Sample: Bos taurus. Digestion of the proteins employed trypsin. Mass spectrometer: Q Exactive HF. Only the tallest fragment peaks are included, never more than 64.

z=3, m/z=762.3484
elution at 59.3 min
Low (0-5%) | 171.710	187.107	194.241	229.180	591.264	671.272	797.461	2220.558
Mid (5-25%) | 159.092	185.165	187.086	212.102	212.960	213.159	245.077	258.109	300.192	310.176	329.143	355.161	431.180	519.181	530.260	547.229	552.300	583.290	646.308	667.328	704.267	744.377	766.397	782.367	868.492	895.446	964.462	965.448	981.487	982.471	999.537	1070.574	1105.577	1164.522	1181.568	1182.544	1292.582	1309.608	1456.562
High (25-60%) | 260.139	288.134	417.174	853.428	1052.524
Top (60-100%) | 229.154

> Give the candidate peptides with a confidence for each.
TWELANNM[Oxidation]QEAQSVDEIYK (firm)

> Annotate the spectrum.
* 159.092 = immonium W
* 187.107 = internal SV
* 245.077 = internal DE
* 258.109 = internal QE
* 260.139 = a2
* 288.134 = b2
* 310.176 = y2
* 329.143 = internal QEA
* 417.174 = b3
* 530.260 = b4
* 552.300 = y4
* 583.290 = b5-H2O
* 646.308 = y11-H2O²⁺
* 667.328 = y5
* 766.397 = y6
* 853.428 = y7
* 964.462 = y8-NH3
* 981.487 = y8
* 1052.524 = y9
* 1181.568 = y10